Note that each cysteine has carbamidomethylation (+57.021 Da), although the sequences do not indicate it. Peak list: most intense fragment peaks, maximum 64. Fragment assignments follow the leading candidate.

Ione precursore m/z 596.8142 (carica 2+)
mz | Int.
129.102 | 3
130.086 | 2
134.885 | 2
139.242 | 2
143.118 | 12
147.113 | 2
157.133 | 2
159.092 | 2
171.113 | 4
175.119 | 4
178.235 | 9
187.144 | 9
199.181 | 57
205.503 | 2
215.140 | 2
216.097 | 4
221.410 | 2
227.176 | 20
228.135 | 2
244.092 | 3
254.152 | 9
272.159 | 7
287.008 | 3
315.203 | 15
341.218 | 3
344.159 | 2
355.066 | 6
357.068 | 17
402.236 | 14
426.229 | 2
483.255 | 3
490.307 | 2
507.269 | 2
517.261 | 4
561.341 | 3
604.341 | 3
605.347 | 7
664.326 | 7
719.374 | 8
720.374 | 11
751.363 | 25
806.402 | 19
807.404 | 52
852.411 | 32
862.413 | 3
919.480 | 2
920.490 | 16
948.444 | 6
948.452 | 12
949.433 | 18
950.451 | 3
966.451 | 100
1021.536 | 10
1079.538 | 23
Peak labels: 147.113 y1 | 315.203 y3 | 402.236 y4 | 517.261 y5 | 664.326 y6 | 751.363 y7 | 852.411 y8 | 966.451 y9 | 1079.538 y10 | 227.176 b2 | 341.218 b3 | 129.102 y1-H2O | 130.086 y1-NH3 | 948.444 y9-H2O | 949.433 y9-NH3 | 199.181 a2 | 216.097 internal NT | 228.135 internal LN
Proposed peptide: ILNTSFDSPAK (prob. 99%)
Mods: none
Calculated monoisotopic mass: 1191.6136 Da
Precursor error: +0.2 ppm
Intensity explained: 57%
Cleavages seen: 9 of 10
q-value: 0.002
Precursor neutral mass: 1191.614 Da

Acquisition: Species listed for the study: Spodoptera frugiperda and Trichoplusia ni. Sample conditions: strain: High Five; material: cells; extract: tryptic peptides, high pH reversed-phase prefractionated; method: MaxQuant Andromeda peak list, HCD FTMS. The proteins had been digested by trypsin. Fragments with a clear isotope pattern were recalculated as singly charged ions.